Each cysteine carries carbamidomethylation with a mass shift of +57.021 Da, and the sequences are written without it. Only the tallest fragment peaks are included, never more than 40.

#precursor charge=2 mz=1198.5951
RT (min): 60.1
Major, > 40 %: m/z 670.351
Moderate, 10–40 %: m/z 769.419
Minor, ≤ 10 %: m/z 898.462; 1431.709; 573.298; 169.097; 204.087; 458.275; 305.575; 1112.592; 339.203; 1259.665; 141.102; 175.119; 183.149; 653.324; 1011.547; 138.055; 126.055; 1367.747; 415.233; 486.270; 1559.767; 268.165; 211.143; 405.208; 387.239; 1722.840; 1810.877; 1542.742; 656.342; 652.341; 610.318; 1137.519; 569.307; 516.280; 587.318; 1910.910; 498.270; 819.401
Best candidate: APIGFTSYQGDFTIEVPPATER
Estimated confidence: confident, 99%
Next best: none
Modifications: none
Formula: C109H162N26O35
Mass error: +2.5 ppm
Matched intensity: 86%
Protein: Cartilage intermediate layer protein 2 (Cilp2, D3Z7H8)
Protein positions: 499-520
Organism: Mus musculus
Measured neutral mass: 2395.176 Da
Fragment ions: 175.119 y1 | 405.208 y3 | 573.298 y5 | 670.351 y6 | 769.419 y7 | 898.462 y8 | 1011.547 y9 | 1112.592 y10 | 1259.665 y11 | 1431.709 y13 | 1559.767 y14 | 1722.840 y15 | 1910.910 y17 | 169.097 b2 | 339.203 b4 | 486.270 b5 | 587.318 b6 | 1137.519 b11 | 652.341 y6-H2O | 653.324 y6-NH3 | 1542.742 y14-NH3 | 569.307 b6-H2O | 656.342 b7-H2O | 819.401 b8-H2O | 141.102 a2 | 458.275 a5 | 183.149 internal-PI-CO | 211.143 internal-PI | 268.165 internal-PIG | 415.233 internal-PIGF | 516.280 internal-PIGFT

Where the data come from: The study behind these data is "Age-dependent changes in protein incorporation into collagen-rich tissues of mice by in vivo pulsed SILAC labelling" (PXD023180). Sample origin: Mus musculus. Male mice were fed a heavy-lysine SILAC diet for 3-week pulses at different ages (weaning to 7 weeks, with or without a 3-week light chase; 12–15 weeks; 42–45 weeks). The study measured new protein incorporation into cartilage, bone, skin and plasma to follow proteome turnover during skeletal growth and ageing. Recorded for this sample: treatment: pulsed SILAC heavy lysine diet. Peptides were generated by digestion with trypsin. The spectra were recorded with HCD fragmentation.